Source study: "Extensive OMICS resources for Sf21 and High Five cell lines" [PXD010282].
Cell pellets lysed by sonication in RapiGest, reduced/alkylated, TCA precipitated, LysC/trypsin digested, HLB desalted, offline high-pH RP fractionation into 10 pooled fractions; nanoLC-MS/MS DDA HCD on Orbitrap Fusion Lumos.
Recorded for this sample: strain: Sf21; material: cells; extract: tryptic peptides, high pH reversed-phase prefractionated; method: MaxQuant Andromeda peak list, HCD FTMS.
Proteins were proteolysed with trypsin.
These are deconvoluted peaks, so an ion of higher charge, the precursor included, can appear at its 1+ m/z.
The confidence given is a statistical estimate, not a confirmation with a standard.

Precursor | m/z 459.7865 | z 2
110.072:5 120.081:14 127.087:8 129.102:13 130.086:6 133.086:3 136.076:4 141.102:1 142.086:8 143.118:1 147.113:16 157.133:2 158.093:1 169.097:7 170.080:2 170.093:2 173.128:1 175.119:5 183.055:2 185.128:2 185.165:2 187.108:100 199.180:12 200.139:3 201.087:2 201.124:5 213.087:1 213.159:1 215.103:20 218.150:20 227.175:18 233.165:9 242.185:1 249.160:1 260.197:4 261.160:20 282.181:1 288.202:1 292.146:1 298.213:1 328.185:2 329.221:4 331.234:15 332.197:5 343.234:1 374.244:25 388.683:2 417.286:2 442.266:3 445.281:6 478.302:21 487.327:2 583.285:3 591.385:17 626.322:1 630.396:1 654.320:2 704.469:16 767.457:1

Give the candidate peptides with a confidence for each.
#1 DVIIFLAK [99%]

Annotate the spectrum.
[(120.081, "immonium F"), (129.102, "y1-H2O"), (130.086, "y1-NH3"), (147.113, "y1"), (157.133, "internal LA-CO"), (185.128, "internal LA"), (185.165, "internal VI-CO"), (187.108, "a2"), (199.180, "internal II-CO"), (200.139, "y2-H2O"), (201.124, "y2-NH3"), (213.159, "internal VI"), (215.103, "b2"), (218.150, "y2"), (227.175, "internal II"), (233.165, "internal IF-CO"), (261.160, "internal IF"), (328.185, "b3"), (331.234, "y3"), (332.197, "internal FLA"), (374.244, "internal IIF"), (445.281, "internal IFLA"), (478.302, "y4"), (487.327, "internal IIFL"), (591.385, "y5"), (704.469, "y6")]